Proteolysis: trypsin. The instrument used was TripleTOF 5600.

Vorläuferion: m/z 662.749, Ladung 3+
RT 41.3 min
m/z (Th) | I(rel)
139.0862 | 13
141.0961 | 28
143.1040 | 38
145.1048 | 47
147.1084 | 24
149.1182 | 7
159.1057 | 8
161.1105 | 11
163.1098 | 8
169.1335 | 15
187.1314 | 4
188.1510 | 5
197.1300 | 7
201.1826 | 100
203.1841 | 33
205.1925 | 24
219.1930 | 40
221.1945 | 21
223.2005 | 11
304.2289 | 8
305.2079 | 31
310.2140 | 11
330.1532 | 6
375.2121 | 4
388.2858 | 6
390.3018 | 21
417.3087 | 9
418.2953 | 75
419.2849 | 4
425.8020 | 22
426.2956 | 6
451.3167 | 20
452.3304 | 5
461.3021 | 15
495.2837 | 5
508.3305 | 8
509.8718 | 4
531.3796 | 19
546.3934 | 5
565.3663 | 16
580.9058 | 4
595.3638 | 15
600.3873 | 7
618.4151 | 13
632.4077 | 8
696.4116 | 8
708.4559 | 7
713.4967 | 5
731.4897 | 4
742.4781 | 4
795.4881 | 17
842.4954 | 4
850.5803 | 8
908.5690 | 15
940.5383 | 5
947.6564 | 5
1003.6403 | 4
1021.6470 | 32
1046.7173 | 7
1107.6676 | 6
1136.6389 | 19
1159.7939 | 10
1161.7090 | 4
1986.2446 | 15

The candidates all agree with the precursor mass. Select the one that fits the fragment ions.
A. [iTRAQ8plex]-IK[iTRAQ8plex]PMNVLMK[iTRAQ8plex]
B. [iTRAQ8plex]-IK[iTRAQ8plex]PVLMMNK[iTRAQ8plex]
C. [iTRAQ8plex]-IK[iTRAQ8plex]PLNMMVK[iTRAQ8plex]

The answer is [iTRAQ8plex]-IK[iTRAQ8plex]PVLMMNK[iTRAQ8plex], option B.

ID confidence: 0.99
Matched peaks: 418.2953 is b1, 425.8020 is b2²⁺, 390.3018 is a1, 451.3167 is y1, 1136.6389 is y7, 565.3663 is y2, 1986.2446 is precursor, 310.2140 is PVL internal, 1159.7939 is b5, 696.4116 is y3, 850.5803 is b2, 1046.7173 is b4, 947.6564 is b3, 940.5383 is y5